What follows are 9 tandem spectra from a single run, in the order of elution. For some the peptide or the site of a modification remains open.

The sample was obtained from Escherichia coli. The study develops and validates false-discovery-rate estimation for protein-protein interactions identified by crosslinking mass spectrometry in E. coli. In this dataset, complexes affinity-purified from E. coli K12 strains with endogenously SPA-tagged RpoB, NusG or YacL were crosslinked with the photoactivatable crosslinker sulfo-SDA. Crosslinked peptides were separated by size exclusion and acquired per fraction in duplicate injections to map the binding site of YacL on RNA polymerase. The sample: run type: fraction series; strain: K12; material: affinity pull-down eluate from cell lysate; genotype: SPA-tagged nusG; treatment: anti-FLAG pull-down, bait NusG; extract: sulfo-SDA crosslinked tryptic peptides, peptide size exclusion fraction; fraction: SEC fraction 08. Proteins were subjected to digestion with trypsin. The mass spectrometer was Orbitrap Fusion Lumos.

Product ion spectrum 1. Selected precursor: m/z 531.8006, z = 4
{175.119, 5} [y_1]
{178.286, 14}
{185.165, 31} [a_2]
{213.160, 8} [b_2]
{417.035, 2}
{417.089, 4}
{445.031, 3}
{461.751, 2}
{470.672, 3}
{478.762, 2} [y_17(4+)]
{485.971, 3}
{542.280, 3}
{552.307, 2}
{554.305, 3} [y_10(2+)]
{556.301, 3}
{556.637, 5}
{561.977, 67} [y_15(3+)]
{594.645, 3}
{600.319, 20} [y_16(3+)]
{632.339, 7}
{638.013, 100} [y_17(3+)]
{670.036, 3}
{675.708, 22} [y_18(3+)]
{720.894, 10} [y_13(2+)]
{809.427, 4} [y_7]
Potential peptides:
  VILDSRPVHAARPHSEAIR - high, 90%
Precursor mass error: +1.0 ppm | Intensity explained: 82%

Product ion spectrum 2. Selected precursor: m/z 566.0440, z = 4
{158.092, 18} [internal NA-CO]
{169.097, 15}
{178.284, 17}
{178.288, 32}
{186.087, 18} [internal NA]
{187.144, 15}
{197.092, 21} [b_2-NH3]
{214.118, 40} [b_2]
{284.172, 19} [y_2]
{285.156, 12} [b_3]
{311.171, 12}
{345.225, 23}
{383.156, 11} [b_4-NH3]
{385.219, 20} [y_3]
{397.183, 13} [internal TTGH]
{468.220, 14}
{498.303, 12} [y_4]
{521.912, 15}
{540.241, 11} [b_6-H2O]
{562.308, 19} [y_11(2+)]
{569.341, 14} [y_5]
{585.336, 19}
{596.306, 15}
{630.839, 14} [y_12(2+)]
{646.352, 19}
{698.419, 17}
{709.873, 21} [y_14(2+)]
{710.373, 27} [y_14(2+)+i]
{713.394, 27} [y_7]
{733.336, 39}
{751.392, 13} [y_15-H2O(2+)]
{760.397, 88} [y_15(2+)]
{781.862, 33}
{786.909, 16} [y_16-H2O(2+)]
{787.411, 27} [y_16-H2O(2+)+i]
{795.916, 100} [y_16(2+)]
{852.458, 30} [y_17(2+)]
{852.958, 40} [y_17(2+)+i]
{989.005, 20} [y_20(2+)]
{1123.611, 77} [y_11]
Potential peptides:
  VNADGTLATTGHPEALGSALTHK - very high, 99%
Precursor mass error: +0.9 ppm | Intensity explained: 72%

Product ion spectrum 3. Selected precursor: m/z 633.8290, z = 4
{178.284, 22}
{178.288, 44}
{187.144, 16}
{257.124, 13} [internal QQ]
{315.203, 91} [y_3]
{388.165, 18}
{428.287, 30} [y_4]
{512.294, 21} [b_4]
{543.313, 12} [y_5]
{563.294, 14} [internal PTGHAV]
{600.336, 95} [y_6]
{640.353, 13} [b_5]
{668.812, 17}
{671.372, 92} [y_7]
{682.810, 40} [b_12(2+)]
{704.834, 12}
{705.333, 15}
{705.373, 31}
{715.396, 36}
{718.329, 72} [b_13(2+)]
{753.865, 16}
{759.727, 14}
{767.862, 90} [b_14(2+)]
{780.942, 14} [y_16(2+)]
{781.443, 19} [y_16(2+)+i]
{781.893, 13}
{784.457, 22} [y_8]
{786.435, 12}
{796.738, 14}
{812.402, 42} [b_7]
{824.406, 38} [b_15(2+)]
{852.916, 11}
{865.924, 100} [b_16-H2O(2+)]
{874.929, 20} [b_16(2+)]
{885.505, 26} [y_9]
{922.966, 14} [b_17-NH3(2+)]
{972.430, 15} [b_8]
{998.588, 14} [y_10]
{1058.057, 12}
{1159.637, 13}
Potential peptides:
  VRQQQGDC(cam)PTGHAVITLAGDLPAK - very high, 99%
Precursor mass error: -1.8 ppm | Intensity explained: 74%

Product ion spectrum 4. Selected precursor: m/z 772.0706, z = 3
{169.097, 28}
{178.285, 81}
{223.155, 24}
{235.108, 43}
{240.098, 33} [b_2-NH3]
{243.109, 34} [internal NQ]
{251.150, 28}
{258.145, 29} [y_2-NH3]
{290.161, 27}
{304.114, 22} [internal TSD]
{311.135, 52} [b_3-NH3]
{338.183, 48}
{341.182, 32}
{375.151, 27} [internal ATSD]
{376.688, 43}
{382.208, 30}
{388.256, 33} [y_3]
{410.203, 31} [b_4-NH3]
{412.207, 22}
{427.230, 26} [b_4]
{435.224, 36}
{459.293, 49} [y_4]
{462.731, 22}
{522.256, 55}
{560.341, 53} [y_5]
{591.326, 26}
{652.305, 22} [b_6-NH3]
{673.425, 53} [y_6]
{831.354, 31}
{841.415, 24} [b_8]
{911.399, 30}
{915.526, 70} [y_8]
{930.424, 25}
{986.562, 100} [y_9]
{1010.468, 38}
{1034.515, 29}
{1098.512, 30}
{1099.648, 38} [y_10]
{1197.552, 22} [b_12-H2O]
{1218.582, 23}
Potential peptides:
  QQAVNQTATSDALANQLTALQK - high, 90%
Precursor mass error: -1.1 ppm | Intensity explained: 49%

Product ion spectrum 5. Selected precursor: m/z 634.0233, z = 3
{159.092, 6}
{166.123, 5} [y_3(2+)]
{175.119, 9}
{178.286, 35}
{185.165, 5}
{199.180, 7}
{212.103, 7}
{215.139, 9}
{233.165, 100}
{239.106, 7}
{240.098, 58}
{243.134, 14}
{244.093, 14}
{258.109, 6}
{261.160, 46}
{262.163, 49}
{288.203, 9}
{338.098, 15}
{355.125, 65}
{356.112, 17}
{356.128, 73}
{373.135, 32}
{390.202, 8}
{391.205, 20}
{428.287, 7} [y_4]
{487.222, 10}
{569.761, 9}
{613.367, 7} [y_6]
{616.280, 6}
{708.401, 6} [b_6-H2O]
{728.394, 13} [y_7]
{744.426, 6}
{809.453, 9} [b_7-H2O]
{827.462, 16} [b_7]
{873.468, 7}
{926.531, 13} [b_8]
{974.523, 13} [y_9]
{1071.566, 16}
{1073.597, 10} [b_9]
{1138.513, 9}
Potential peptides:
  VDRIELTVFVDNAPAIK - high, 90%
Precursor mass error: +0.8 ppm | Intensity explained: 13%

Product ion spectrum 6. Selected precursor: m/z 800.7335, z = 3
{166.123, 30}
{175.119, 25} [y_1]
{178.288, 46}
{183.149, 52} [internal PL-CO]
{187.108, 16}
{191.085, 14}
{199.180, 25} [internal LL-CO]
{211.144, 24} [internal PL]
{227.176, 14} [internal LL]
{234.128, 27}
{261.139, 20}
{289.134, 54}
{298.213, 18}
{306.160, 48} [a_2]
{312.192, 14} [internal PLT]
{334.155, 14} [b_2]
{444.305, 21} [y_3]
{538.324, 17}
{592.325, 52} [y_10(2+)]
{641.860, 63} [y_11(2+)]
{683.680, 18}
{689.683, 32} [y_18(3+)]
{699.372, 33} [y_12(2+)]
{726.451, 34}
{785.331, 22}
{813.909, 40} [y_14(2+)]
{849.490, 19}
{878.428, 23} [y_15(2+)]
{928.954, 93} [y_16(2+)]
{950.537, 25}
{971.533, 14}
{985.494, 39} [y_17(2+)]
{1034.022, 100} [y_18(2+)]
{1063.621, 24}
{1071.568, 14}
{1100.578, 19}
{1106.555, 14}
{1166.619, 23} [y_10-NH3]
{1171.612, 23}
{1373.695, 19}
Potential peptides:
  WFPLTENDDVPEGLLDDRLR - very high, 99%
Precursor mass error: +1.2 ppm | Intensity explained: 60%

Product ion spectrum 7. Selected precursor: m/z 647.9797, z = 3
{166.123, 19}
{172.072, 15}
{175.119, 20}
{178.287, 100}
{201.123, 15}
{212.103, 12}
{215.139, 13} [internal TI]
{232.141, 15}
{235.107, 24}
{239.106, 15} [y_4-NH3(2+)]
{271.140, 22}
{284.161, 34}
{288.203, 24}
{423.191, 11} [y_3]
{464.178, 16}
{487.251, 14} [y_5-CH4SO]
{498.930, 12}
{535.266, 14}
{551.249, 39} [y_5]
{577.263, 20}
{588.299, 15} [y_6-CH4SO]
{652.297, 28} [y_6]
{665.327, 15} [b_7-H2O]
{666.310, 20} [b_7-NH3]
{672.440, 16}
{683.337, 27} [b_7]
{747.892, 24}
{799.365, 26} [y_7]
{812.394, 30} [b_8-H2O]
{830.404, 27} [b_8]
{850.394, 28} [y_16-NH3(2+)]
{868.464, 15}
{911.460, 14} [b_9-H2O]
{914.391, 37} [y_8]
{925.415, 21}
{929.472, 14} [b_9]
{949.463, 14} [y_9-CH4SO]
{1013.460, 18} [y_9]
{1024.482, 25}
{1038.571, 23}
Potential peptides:
  QPDGTIAFVVDFTGAEM(ox)K - high, 90%
Precursor mass error: -0.9 ppm | Intensity explained: 46%

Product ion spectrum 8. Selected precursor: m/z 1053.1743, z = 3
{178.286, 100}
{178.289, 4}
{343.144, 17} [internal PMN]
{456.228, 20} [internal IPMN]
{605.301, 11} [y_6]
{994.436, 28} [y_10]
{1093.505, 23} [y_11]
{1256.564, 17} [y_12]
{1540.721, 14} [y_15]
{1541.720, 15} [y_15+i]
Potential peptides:
  QSDNQTVYIPMNIIGNLYVSNGMSAGNTR - low, 60%

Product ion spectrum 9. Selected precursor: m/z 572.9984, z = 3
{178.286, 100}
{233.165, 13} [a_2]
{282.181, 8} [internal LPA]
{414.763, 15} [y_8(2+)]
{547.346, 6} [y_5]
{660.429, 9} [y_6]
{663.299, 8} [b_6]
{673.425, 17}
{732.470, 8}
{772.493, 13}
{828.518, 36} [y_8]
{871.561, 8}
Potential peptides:
  IFTGDEILPALVSTLK - high, 90%
Precursor mass error: +1.4 ppm | Intensity explained: 40%